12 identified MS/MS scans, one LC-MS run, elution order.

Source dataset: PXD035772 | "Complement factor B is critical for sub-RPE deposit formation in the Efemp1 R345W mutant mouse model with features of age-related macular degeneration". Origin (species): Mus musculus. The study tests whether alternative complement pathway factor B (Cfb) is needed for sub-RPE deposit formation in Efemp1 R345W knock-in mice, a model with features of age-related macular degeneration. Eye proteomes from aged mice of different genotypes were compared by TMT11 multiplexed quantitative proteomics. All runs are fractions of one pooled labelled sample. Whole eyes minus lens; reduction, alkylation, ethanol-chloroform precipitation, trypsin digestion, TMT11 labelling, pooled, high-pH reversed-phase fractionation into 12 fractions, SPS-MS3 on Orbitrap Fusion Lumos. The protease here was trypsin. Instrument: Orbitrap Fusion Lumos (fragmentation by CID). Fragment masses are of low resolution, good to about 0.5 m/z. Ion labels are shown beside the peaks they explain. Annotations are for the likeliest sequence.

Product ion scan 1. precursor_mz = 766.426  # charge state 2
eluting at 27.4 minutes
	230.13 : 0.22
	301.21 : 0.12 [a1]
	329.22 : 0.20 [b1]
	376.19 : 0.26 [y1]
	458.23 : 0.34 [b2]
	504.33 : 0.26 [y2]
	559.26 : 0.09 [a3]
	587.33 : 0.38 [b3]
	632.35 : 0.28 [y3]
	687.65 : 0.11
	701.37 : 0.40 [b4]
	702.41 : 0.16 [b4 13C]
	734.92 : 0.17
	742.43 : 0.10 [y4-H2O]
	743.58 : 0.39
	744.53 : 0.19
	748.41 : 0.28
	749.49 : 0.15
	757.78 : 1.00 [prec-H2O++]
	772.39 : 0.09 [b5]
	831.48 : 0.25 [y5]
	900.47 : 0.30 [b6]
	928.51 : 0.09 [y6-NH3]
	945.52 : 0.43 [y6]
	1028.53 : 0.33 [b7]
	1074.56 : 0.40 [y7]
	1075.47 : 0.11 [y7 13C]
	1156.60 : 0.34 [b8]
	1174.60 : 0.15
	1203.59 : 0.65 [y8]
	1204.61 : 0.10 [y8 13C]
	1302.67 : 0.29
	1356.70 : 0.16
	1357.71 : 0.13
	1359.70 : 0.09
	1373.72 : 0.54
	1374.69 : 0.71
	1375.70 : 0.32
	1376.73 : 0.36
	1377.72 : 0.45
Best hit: [+229.1629]-VEENAQQQK[+229.1629], very high
Monoisotopic mass: 1530.8408 Da; Residues whose order the peaks leave open: none

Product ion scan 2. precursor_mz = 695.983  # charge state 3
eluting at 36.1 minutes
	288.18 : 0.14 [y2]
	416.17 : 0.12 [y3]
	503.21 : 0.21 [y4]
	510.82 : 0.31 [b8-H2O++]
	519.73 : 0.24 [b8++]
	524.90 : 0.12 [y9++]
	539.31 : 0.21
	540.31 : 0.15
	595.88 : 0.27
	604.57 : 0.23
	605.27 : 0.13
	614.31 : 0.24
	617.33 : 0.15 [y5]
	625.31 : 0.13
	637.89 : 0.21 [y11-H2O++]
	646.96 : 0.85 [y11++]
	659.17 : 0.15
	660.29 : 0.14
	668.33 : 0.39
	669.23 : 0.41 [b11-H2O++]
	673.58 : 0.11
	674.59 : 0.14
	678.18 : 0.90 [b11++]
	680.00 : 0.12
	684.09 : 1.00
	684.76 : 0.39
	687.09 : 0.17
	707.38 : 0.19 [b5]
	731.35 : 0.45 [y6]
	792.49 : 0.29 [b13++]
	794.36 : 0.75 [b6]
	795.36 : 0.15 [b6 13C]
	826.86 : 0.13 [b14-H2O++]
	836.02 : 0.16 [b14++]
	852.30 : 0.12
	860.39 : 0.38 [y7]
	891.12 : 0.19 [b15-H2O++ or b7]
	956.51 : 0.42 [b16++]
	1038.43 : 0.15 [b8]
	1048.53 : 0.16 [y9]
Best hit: [+229.1629]-SGSMDSPM[+15.9949]STENNSQLR, very high
Monoisotopic mass: 2084.9306 Da; Residues whose order the peaks leave open: S1-D5, P7-M8, S9-T10

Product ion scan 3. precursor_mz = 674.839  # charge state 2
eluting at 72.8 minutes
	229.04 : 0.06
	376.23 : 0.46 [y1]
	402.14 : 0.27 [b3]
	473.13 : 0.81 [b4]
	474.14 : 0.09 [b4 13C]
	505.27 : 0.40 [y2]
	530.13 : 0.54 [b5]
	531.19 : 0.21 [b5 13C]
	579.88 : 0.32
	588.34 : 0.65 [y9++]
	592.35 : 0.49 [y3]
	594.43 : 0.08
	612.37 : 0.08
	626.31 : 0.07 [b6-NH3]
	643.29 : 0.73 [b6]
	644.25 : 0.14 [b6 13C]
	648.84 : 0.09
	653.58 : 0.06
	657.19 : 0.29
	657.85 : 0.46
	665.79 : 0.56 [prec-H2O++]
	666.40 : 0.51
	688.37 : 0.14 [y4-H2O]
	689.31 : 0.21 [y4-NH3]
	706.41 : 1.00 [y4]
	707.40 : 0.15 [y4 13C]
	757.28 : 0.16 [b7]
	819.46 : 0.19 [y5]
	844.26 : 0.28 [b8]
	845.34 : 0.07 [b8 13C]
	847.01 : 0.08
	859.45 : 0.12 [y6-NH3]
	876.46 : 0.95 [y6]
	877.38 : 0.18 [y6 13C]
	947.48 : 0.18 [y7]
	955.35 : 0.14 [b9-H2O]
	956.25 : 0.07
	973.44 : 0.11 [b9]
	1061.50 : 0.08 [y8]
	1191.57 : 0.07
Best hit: [+42.0106]-MNNAGLNSEK[+229.1629], very high
Monoisotopic mass: 1347.6656 Da; Residues whose order the peaks leave open: none

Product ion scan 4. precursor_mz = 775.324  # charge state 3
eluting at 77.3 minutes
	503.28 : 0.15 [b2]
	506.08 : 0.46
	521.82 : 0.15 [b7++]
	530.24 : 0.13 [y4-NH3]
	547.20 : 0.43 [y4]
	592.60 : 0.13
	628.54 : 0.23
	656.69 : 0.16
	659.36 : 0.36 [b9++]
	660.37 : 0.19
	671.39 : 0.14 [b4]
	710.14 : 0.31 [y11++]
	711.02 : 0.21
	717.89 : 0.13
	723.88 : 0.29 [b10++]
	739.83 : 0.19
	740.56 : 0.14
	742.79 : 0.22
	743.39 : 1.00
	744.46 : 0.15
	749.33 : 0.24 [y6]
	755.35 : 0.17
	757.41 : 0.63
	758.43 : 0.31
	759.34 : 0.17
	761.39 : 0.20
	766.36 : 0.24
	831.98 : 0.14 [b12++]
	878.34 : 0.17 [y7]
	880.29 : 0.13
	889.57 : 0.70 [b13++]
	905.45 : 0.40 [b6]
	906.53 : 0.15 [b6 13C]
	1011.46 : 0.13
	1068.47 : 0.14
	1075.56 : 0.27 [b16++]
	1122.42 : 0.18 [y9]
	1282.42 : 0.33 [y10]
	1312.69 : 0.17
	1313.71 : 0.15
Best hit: [+229.1629]-C[+57.0215]IPASFHC[+57.0215]DEESDC[+57.0215]PDR, very high
Monoisotopic mass: 2322.9507 Da; Residues whose order the peaks leave open: C1-I2, P3-A4, S5-F6, C14-D16

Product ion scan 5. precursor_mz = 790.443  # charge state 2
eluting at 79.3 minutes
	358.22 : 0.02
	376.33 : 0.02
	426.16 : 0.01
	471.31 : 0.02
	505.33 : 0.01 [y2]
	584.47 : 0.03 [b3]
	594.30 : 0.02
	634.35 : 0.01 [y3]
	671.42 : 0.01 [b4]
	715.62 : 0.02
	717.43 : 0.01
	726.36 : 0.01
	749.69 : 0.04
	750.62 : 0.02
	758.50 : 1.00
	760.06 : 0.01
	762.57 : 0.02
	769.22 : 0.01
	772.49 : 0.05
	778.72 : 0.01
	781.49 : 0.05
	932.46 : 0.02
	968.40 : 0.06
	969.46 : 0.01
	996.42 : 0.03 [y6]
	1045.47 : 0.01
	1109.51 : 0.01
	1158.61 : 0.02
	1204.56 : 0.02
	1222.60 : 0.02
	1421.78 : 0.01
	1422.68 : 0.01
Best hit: [+229.1629]-QLLSQM[+15.9949]EEK[+229.1629], high
Monoisotopic mass: 1578.8693 Da; Residues whose order the peaks leave open: Q1-L3, Q5-M6, E8-K9

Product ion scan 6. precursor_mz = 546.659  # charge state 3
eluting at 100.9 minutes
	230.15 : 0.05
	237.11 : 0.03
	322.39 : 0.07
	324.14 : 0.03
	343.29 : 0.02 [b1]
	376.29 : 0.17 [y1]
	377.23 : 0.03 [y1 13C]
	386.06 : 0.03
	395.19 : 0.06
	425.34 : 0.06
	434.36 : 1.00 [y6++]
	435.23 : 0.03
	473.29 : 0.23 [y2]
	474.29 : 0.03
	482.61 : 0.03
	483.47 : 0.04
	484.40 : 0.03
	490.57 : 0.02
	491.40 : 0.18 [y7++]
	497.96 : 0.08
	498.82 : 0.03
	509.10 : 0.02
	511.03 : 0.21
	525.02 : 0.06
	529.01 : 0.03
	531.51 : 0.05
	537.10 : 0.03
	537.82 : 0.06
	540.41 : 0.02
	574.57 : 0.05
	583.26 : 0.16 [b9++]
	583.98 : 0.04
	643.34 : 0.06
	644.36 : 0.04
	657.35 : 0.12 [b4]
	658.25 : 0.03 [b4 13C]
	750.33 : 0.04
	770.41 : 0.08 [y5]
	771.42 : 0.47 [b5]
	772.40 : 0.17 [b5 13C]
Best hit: [+229.1629]-LQSVNPPEAPK[+229.1629], very high
Monoisotopic mass: 1636.9554 Da; Residues whose order the peaks leave open: Q2-V4, P7-A9

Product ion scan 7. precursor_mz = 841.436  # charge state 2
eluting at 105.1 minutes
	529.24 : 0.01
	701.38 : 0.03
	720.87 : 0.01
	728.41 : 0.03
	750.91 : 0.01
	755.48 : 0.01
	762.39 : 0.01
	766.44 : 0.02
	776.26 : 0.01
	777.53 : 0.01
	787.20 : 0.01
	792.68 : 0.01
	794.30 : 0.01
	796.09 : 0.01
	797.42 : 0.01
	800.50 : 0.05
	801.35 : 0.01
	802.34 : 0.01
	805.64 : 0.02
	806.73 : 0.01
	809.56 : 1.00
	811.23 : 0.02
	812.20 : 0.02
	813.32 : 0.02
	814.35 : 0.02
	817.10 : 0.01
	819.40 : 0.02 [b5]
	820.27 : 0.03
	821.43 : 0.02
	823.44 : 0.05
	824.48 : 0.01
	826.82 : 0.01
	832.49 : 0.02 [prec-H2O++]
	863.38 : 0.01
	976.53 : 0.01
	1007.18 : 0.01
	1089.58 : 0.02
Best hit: [+229.1629]-SM[+15.9949]ELLTSSLNEGR, high
Monoisotopic mass: 1680.8555 Da; Residues whose order the peaks leave open: S1-L5, T6-R13

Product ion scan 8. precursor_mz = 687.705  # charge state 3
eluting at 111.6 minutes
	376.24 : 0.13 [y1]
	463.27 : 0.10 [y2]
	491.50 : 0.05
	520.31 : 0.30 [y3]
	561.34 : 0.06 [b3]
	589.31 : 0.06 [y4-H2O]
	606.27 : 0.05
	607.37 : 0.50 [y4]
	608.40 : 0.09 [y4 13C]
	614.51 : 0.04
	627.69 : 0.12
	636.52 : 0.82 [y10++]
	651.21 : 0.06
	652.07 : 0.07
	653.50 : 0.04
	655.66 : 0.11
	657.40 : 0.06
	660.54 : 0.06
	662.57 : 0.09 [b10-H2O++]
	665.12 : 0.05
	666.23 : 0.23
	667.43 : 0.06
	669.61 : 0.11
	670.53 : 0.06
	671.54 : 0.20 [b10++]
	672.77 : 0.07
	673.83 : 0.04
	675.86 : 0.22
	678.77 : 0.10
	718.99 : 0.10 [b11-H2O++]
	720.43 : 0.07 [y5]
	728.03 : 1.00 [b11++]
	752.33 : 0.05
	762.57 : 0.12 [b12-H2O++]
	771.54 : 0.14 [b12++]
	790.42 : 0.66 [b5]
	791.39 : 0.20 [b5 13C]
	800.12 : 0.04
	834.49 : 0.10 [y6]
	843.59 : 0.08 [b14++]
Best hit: [+229.1629]-SMLQTPPDQNLSGSK[+229.1629], very high
Monoisotopic mass: 2060.0978 Da; Residues whose order the peaks leave open: S1-L3, Q4-T5, P6-Q9

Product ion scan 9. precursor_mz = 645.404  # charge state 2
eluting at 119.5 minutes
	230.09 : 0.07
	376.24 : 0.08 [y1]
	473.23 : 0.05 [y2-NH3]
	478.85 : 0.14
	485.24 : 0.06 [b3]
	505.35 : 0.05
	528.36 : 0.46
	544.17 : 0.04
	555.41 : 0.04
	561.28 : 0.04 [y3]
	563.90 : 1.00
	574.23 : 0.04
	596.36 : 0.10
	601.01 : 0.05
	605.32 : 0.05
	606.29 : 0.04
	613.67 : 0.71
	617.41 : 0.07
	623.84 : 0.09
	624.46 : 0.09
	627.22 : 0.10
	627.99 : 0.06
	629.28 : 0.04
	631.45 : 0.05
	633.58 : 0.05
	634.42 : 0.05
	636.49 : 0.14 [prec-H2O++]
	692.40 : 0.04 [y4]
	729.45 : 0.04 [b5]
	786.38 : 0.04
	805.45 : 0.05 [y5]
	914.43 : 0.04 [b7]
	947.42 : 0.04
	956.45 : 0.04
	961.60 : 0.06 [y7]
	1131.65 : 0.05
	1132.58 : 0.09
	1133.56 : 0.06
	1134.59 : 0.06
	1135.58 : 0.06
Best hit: [+229.1629]-VGVIMANK[+229.1629], high
Monoisotopic mass: 1288.7943 Da; Residues whose order the peaks leave open: G2-V3, A6-N7

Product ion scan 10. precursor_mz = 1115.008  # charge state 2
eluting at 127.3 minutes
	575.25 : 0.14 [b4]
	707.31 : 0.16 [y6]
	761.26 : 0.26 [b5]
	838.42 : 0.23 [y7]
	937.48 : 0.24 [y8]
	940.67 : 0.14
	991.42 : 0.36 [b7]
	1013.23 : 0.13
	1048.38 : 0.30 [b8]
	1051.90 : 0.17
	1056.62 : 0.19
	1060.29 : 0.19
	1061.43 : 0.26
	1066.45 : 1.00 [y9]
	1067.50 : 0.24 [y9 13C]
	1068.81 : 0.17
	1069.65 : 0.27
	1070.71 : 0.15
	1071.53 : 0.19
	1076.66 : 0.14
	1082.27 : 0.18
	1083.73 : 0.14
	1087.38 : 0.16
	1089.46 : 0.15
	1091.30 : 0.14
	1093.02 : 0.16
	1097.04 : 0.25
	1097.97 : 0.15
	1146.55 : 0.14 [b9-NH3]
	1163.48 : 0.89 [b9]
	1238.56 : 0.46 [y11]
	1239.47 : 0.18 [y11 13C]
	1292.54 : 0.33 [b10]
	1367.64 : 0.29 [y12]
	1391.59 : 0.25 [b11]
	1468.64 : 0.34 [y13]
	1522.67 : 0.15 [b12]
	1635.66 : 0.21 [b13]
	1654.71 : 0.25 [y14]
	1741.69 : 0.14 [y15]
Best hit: [+229.1629]-SGNSWTEGDEVMLTC[+57.0215]SAR, very high
Monoisotopic mass: 2228.0041 Da; Residues whose order the peaks leave open: S1-N3, T14-R18

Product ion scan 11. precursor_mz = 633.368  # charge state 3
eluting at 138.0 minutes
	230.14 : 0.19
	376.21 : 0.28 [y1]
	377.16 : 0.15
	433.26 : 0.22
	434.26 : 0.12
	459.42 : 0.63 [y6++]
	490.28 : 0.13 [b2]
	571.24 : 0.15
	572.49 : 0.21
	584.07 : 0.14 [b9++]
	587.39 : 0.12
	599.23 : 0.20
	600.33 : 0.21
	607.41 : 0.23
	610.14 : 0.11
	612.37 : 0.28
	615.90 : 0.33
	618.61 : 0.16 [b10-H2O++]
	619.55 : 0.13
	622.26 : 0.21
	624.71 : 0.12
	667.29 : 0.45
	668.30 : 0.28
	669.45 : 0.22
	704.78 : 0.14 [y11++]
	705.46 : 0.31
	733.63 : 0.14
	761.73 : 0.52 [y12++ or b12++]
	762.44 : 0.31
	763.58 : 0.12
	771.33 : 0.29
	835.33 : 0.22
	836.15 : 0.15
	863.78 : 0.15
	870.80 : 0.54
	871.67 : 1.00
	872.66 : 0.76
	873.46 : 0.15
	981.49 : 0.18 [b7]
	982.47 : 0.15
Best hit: [+229.1629]-FIAFSGEGQSLRK[+229.1629], high
Monoisotopic mass: 1897.0827 Da; Residues whose order the peaks leave open: F1-I2, A3-E7, G8-Q9, S10-R12

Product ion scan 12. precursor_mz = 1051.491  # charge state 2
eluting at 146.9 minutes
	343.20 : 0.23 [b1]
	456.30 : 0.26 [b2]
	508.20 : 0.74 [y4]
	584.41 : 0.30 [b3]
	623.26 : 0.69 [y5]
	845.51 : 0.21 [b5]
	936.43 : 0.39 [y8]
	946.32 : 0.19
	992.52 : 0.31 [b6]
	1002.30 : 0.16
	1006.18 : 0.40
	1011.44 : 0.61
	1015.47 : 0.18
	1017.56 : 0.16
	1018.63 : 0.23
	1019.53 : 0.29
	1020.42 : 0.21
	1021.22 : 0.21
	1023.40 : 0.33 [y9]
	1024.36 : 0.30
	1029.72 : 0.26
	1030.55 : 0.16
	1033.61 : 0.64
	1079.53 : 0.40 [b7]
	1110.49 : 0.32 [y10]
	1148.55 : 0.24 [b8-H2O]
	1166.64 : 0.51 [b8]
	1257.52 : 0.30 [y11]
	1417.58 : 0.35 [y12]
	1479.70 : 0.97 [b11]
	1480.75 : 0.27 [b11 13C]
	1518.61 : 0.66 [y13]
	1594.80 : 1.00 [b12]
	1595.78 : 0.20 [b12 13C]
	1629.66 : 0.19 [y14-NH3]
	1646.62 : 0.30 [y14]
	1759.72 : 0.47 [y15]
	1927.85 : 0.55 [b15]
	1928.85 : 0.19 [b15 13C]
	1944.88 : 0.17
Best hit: [+229.1629]-LLQTC[+57.0215]FSSPTDDSMDR, very high
Monoisotopic mass: 2100.9659 Da; Residues whose order the peaks leave open: P9-D11, S13-D15